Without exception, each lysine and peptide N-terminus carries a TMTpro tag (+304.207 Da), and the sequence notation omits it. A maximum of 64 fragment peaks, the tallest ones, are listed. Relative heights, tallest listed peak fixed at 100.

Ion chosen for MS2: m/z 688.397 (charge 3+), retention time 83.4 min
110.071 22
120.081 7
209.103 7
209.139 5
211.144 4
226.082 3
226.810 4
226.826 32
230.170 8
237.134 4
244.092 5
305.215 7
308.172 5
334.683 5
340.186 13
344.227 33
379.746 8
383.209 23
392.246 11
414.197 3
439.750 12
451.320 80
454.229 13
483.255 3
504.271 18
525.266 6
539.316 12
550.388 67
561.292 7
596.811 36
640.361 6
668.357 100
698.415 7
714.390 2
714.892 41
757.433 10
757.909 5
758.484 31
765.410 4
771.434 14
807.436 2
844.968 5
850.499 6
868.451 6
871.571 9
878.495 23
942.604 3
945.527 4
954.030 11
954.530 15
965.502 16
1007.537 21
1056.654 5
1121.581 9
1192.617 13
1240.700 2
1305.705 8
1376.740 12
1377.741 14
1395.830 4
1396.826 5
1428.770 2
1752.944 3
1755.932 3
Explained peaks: 451.320: y1 | 550.388: y2 | 344.227: y3^2 | 758.484: y4 | 379.746: y4^2 | 871.571: y5 | 942.604: y6 | 1056.654: y7 | 1395.830: y10 | 698.415: y10^2 | 392.246: b1 | 539.316: b2 | 668.357: b3 | 765.410: b4 | 878.495: b5 | 1007.537: b6 | 1121.581: b7 | 1192.617: b8 | 1305.705: b9 | 1376.740: b10 | 640.361: a3 | 850.499: a5 | 209.103: int AH | 209.139: int HV-CO | 211.144: int PL | 226.082: int EN-H2O | 237.134: int HV | 244.092: int EN | 308.172: int AHV | 340.186: int EPL | 454.229: int PLEN | 525.266: int PLENA | 110.071: imm H | 120.081: imm F | 305.215: intact tag | 1377.741: b10 iso1 | 1396.826: y10 iso1
Putative peptide: SFEPLENALAHVK (very high, 99%)
Mods: only the fixed ones | Explained intensity: 67% | Cleavages seen: 12 of 12 | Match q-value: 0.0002

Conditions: Enzyme: trypsin. The mass spectrometer was Orbitrap Fusion Lumos.